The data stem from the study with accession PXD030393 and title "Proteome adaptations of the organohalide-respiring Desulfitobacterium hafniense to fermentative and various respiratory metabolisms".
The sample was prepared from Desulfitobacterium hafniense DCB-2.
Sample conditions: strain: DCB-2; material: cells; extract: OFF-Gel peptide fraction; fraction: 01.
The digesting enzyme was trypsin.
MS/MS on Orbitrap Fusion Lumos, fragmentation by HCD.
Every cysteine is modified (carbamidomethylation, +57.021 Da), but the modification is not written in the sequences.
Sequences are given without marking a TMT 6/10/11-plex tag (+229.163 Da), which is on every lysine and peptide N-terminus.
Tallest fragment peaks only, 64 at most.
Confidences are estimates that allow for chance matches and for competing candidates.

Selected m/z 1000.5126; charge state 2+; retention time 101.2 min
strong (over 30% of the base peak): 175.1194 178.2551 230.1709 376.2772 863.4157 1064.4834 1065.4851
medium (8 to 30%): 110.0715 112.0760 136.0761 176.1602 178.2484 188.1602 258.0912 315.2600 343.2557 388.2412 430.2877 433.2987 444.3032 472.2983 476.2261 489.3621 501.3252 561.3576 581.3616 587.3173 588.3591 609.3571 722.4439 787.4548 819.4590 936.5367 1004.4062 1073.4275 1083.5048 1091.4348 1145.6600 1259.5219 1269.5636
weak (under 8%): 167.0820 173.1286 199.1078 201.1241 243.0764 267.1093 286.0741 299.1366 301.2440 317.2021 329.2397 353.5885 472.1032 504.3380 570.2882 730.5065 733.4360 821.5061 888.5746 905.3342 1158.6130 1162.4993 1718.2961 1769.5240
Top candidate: LEHLVDPGSFAEWDR, very high
Precursor error: +5.2 ppm | Share of listed intensity explained: 33% | Protein match: Acetyl-coenzyme A carboxylase carboxyl transferase subunit beta (accD, B8FTK7) | Taxon: Desulfitobacterium hafniense
Ion assignments: 230.1709 tag ion | 1064.4834 y9 | 175.1194 y1 | 472.2983 b2 | 609.3571 b3 | 110.0715 imm(H) | 343.2557 b1 | 936.5367 b6 | 444.3032 a2 | 722.4439 b4 | 476.2261 y3 | 315.2600 a1 | 581.3616 a3 | 821.5061 b5